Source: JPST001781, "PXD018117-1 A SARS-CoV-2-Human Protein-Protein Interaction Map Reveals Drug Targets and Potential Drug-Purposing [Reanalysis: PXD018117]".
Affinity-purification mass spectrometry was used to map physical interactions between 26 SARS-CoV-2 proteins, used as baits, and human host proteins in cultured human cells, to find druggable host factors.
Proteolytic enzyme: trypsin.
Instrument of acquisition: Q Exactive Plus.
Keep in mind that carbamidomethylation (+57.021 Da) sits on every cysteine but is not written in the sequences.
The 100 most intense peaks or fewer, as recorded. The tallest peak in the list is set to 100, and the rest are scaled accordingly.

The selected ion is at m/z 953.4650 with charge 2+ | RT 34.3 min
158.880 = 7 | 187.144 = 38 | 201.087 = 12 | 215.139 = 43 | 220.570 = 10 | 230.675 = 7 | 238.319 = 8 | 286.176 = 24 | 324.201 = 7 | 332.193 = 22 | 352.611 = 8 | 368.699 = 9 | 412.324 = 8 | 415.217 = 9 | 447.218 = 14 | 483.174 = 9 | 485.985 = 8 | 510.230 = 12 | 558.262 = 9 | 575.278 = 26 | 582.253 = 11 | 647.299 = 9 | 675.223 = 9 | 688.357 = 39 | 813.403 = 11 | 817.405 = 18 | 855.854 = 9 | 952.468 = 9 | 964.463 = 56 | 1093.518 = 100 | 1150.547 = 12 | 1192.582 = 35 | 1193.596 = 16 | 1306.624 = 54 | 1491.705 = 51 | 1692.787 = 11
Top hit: TLAEGQNVEFEIQDGQK, 99%
Mods: none
Molecular formula: C81H128N22O31
Calculated monoisotopic mass: 1904.9116 Da
Mass error: +2.0 ppm
Bonds covered: 12 of 16
Fragment ions:
- 187.144: a2
- 201.087: int(AE)
- 215.139: b2
- 286.176: b3
- 332.193: y3
- 415.217: b4
- 447.218: y4
- 575.278: y5
- 688.357: y6
- 813.403: b8
- 817.405: y7
- 964.463: y8
- 1093.518: y9
- 1192.582: y10
- 1306.624: y11
- 1491.705: y13